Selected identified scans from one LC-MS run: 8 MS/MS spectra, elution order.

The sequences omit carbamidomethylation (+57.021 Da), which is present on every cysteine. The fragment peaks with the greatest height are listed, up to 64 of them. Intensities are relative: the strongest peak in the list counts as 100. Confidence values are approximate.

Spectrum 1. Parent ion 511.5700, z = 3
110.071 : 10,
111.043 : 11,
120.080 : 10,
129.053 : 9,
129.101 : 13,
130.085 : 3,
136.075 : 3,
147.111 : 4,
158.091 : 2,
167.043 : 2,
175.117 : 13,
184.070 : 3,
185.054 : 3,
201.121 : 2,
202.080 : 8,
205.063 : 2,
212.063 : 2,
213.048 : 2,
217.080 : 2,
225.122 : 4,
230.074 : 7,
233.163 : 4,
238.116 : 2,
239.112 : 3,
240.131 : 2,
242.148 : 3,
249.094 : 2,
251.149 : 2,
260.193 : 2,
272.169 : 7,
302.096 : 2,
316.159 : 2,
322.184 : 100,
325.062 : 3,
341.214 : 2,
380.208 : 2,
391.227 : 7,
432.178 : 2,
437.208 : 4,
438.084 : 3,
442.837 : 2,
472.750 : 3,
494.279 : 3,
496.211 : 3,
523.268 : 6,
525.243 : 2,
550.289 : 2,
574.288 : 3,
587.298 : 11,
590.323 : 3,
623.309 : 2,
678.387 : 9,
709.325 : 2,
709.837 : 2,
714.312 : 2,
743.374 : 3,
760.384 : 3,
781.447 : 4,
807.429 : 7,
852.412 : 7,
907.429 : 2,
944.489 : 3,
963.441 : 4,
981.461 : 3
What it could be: {"NDEGATHEKLDFR picked at isotope +1": "90%"}
Calculated mass: 1530.7063 Da
Share of listed intensity explained: 57%
Protein match: AP-3 complex subunit delta-1 (AP3D1, O14617)
Marked peaks: 110.071 is immonium H; 120.080 is immonium F; 158.091 is y1-NH3; 175.117 is y1; 202.080 is a2; 212.063 is b2-H2O; 213.048 is b2-NH3; 230.074 is b2; 239.112 is int. TH; 302.096 is int. DEG; 322.184 is y2; 437.208 is y3; 472.750 is y7++; 523.268 is y8++; 550.289 is y4; 587.298 is y10++; 678.387 is y5; 709.325 is y12++; 807.429 is y6; 944.489 is y7

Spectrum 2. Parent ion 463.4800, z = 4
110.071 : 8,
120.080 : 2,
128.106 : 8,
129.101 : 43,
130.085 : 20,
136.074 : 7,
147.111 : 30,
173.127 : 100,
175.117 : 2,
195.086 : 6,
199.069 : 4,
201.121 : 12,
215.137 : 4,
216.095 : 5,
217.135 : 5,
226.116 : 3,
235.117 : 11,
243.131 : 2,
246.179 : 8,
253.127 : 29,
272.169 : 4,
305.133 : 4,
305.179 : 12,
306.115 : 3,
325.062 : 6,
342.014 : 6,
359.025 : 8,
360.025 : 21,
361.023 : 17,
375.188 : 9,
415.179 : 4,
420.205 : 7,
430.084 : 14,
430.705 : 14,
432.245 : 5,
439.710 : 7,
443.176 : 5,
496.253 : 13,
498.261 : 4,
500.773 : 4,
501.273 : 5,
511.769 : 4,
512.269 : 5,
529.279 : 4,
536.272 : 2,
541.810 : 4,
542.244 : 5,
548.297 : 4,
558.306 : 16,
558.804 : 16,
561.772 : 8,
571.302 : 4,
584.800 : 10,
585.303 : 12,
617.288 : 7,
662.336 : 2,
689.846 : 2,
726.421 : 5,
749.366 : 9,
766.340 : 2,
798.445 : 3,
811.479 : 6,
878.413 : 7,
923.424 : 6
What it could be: {"NEDLKQMLESNKDSAK picked at isotope +1": "85%", "N(deam)EDLKQMLESNKDSAK": "5%"}
Either deamidation, or the instrument picked a heavier isotope.
Calculated mass: 1848.8887 Da
Share of listed intensity explained: 34%
Protein match: AP-3 complex subunit beta-1 (AP3B1, O00203)
Marked peaks, taking the likeliest candidate: 129.101 is y1-H2O; 130.085 is y1-NH3; 147.111 is y1; 201.121 is y2-NH3; 216.095 is a2; 305.179 is y3; 375.188 is y7++; 420.205 is y4; 430.705 is y8-H2O++; 439.710 is y8++; 496.253 is y9++; 536.272 is y14+++; 548.297 is y5; 561.772 is y10++; 617.288 is y11-NH3++; 662.336 is y6; 689.846 is y12++; 749.366 is y7; 878.413 is y8

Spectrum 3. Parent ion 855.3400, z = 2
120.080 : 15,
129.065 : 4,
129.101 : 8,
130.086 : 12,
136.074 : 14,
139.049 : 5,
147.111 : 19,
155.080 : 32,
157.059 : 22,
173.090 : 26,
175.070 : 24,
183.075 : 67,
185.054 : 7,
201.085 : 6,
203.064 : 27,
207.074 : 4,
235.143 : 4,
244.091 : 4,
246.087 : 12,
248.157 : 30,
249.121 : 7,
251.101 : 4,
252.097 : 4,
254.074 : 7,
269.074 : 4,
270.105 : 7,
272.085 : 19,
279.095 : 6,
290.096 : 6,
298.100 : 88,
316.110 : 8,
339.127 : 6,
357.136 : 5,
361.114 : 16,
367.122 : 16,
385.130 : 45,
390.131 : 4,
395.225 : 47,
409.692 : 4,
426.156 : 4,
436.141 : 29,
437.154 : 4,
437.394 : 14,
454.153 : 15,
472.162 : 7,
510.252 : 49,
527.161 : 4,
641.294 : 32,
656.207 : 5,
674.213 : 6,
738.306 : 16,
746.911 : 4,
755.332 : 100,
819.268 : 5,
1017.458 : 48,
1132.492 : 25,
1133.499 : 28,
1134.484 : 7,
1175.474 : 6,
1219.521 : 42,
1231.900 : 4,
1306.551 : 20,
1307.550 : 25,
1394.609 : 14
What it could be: {"EADSSSDYVNMDFTK picked at isotope +1": "90%"}
Calculated mass: 1707.6934 Da
Share of listed intensity explained: 80%
Protein match: Insulin receptor substrate 4 (IRS4, O14654)
Marked peaks: 120.080 is immonium F; 129.101 is y1-H2O; 130.086 is y1-NH3; 136.074 is immonium Y; 147.111 is y1; 157.059 is int. SS-H2O; 173.090 is a2; 175.070 is int. SS; 183.075 is b2-H2O; 185.054 is int. DS-H2O; 201.085 is b2; 203.064 is int. DS; 246.087 is int. NM; 248.157 is y2; 249.121 is int. FT; 251.101 is int. DY-CO; 272.085 is int. DSS-H2O; 279.095 is int. DY; 290.096 is int. DSS; 298.100 is b3-H2O; 316.110 is b3; 361.114 is int. NMD; 385.130 is b4-H2O; 395.225 is y3; 472.162 is b5-H2O; 510.252 is y4; 641.294 is y5; 674.213 is b7-H2O; 738.306 is y6-NH3; 755.332 is y6; 1017.458 is y8; 1132.492 is y9; 1133.499 is y9 isotope; 1219.521 is y10; 1306.551 is y11; 1307.550 is y11 isotope

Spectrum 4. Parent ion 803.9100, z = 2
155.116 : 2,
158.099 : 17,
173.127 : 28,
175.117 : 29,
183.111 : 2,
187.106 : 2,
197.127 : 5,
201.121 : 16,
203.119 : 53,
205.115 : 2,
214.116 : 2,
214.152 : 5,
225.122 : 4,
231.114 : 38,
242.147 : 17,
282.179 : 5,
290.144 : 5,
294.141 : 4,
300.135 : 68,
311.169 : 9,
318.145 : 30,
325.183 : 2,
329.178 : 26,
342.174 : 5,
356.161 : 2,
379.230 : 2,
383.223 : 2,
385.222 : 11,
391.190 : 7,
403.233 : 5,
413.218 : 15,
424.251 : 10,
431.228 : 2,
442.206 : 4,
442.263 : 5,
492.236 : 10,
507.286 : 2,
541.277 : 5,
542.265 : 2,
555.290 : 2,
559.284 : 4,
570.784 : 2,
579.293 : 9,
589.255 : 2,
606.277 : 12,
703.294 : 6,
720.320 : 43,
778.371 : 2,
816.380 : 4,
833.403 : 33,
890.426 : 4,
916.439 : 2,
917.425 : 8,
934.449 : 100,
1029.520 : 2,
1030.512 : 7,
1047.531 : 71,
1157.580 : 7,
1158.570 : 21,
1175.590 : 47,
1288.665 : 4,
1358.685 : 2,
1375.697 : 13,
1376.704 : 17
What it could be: {"MVSIQITLNNTTDR picked at isotope +1": "90%"}
Calculated mass: 1604.8192 Da
Share of listed intensity explained: 90%
Protein match: AP-3 complex subunit beta-1 (AP3B1, O00203)
Marked peaks: 173.127 is int. SI-CO; 175.117 is y1; 183.111 is int. SI-H2O; 187.106 is int. VS; 201.121 is int. SI; 203.119 is a2; 214.152 is int. IQ-CO; 231.114 is b2; 242.147 is int. IQ; 290.144 is y2; 300.135 is b3-H2O; 311.169 is int. SIQ-H2O; 318.145 is b3; 329.178 is int. SIQ; 342.174 is int. LNN; 391.190 is y3; 403.233 is a4; 413.218 is b4-H2O; 431.228 is b4; 442.263 is int. SIQI; 492.236 is y4; 541.277 is b5-H2O; 559.284 is b5; 579.293 is y10-H2O++; 589.255 is y5-NH3; 606.277 is y5; 703.294 is y6-NH3; 720.320 is y6; 816.380 is y7-NH3; 833.403 is y7; 916.439 is y8-H2O; 917.425 is y8-NH3; 934.449 is y8; 1029.520 is y9-H2O; 1030.512 is y9-NH3; 1047.531 is y9; 1157.580 is y10-H2O; 1158.570 is y10-NH3; 1175.590 is y10; 1288.665 is y11; 1358.685 is y12-NH3; 1375.697 is y12; 1376.704 is y12 isotope

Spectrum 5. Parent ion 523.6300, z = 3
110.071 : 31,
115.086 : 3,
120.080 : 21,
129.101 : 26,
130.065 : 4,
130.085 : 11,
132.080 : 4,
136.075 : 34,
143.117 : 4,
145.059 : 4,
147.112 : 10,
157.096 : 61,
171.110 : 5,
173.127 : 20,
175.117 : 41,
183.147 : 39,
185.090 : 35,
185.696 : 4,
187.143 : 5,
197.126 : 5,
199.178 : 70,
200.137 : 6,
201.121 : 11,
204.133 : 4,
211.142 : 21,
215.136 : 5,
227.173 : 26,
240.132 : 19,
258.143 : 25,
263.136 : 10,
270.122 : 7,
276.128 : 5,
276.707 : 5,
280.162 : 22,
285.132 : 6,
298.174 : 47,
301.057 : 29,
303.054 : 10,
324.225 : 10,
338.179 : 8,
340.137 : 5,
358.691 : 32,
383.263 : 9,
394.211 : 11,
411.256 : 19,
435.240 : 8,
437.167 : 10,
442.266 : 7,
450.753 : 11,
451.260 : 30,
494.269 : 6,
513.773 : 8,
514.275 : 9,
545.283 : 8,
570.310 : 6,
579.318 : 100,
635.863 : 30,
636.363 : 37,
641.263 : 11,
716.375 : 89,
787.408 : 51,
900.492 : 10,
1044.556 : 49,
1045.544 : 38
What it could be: {"SPILLGSLAHQIYR picked at isotope +1": "90%"}
Calculated mass: 1566.8882 Da
Share of listed intensity explained: 80%
Protein match: 3-hydroxyisobutyrate dehydrogenase, mitochondrial (HIBADH, P31937)
Marked peaks: 110.071 is immonium H; 136.075 is immonium Y; 143.117 is int. LG-CO; 145.059 is int. GS; 157.096 is a2; 171.110 is int. LG; 173.127 is int. SL-CO; 175.117 is y1; 183.147 is int. PI-CO; 185.090 is b2; 199.178 is int. IL-CO; 201.121 is int. SL; 211.142 is int. PI; 227.173 is int. IL; 240.132 is int. LGS-H2O; 258.143 is int. LGS; 280.162 is b3-H2O; 298.174 is b3; 324.225 is int. PIL; 338.179 is y2; 358.691 is y5++; 383.263 is a4; 394.211 is y6++; 411.256 is b4; 450.753 is y7++; 451.260 is y3; 494.269 is y8++; 513.773 is y9-H2O++; 514.275 is y9-H2O++ isotope; 570.310 is y10-H2O++; 579.318 is y4; 635.863 is y11++; 636.363 is y11++ isotope; 716.375 is y5; 787.408 is y6; 900.492 is y7; 1044.556 is y9

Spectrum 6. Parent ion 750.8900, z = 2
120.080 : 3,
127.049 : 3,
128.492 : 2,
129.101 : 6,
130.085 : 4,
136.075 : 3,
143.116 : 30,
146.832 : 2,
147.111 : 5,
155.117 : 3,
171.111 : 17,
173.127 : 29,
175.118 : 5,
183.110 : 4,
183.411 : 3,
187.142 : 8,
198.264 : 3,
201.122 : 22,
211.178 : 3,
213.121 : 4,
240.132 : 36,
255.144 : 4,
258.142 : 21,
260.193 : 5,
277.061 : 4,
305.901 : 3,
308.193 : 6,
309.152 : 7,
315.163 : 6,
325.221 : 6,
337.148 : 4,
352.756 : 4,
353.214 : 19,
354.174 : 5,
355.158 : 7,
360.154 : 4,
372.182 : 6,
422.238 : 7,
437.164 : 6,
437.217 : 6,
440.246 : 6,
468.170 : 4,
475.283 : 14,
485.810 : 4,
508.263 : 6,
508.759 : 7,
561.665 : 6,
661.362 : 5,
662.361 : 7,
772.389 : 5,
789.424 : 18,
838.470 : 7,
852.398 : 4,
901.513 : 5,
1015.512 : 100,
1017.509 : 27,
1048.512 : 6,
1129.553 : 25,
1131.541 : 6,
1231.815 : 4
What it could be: {"GISLNPEQWSQLK picked at isotope +1": "90%"}
Calculated mass: 1498.7780 Da
Share of listed intensity explained: 68%
Protein match: Activated RNA polymerase II transcriptional coactivator p15 (SUB1, P53999)
Marked peaks: 129.101 is y1-H2O; 130.085 is y1-NH3; 143.116 is a2; 147.111 is y1; 171.111 is b2; 173.127 is int. IS-CO; 183.110 is int. IS-H2O; 201.122 is int. IS; 240.132 is b3-H2O; 258.142 is b3; 260.193 is y2; 315.163 is int. SLN; 337.148 is int. PEQ-H2O; 353.214 is b4-H2O; 355.158 is int. PEQ; 475.283 is y4; 508.263 is y8++; 508.759 is y8++ isotope; 661.362 is y5; 662.361 is y5 isotope; 772.389 is y6-NH3; 789.424 is y6; 1015.512 is y8; 1129.553 is y9

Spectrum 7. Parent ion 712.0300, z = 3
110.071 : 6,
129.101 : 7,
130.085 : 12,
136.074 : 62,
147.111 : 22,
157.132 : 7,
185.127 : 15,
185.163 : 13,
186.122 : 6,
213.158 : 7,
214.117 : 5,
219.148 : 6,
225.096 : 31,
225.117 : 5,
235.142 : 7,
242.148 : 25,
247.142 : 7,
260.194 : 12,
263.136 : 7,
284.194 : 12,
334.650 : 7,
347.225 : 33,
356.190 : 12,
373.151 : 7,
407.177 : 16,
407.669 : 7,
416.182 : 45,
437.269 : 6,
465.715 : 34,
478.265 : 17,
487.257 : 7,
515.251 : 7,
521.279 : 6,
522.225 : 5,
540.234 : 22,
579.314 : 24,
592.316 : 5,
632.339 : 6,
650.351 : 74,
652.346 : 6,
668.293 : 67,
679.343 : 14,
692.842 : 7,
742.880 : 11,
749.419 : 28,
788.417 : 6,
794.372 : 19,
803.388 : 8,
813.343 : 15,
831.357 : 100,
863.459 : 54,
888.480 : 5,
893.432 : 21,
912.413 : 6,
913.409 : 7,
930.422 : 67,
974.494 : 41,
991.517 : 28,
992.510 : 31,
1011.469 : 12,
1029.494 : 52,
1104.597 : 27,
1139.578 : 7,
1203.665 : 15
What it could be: {"SHSEVQYVVLQNVATMSIK picked at isotope +1": "90%"}
Calculated mass: 2132.0936 Da
Share of listed intensity explained: 84%
Protein match: AP-3 complex subunit beta-2 (AP3B2, Q13367)
Marked peaks: 110.071 is immonium H; 129.101 is y1-H2O; 130.085 is y1-NH3; 136.074 is immonium Y; 147.111 is y1; 185.163 is int. VL-CO; 186.122 is int. NV-CO; 213.158 is int. VL; 214.117 is int. NV; 225.096 is b2; 235.142 is int. YV-CO; 242.148 is int. LQ; 260.194 is y2; 263.136 is int. YV; 334.650 is b6++; 347.225 is y3; 356.190 is int. LQN; 407.177 is b7-H2O++; 407.669 is b7-NH3++; 416.182 is b7++; 465.715 is b8++; 478.265 is y4; 487.257 is y9-H2O++; 515.251 is b9++; 522.225 is b5-H2O; 540.234 is b5; 579.314 is y5; 632.339 is y6-H2O; 650.351 is y6; 668.293 is b6; 692.842 is b12++; 749.419 is y7; 788.417 is y14-H2O++; 813.343 is b7-H2O; 831.357 is b7; 863.459 is y8; 912.413 is b8-H2O; 913.409 is b8-H2O isotope; 930.422 is b8; 974.494 is y9-NH3; 991.517 is y9; 1011.469 is b9-H2O; 1029.494 is b9; 1104.597 is y10; 1203.665 is y11

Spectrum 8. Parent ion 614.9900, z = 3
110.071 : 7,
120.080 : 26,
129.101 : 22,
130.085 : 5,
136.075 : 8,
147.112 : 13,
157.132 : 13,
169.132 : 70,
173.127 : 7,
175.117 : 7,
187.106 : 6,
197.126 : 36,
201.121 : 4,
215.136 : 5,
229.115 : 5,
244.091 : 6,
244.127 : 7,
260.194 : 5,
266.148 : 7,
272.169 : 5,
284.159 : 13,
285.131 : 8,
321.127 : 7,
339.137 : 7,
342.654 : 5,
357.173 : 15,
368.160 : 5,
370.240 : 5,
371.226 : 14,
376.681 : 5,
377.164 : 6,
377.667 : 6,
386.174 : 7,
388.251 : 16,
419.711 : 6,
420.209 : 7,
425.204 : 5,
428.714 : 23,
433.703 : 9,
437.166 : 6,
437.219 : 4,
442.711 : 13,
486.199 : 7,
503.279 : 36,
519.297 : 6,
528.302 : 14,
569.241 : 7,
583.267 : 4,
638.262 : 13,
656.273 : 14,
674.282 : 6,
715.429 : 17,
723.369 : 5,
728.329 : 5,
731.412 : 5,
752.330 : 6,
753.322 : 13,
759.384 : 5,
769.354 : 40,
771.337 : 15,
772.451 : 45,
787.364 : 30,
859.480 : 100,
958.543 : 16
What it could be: {"SNHFTSLPVSGVLDQLK picked at isotope +1": "90%"}
Calculated mass: 1840.9683 Da
Share of listed intensity explained: 77%
Protein match: SLIT and NTRK-like protein 5 (SLITRK5, O94991)
Marked peaks: 110.071 is immonium H; 120.080 is immonium F; 129.101 is y1-H2O; 130.085 is y1-NH3; 147.112 is y1; 169.132 is int. PV-CO; 173.127 is int. SL-CO; 187.106 is int. VS; 197.126 is int. PV; 201.121 is int. SL; 229.115 is int. LD; 244.091 is int. DQ; 244.127 is int. VSG; 260.194 is y2; 266.148 is int. PVS-H2O; 284.159 is int. PVS; 285.131 is int. HF; 321.127 is b3-H2O; 339.137 is b3; 357.173 is int. LDQ; 370.240 is y3-H2O; 371.226 is y3-NH3; 388.251 is y3; 433.703 is b8-H2O++; 442.711 is b8++; 486.199 is b4; 503.279 is y4; 519.297 is y10-H2O++; 528.302 is y10++; 569.241 is b5-H2O; 656.273 is b6-H2O; 674.282 is b6; 715.429 is y6; 769.354 is b7-H2O; 772.451 is y7; 787.364 is b7; 859.480 is y8; 958.543 is y9

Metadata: The sample was prepared from Homo sapiens. The protease used was trypsin. Fragmentation = HCD.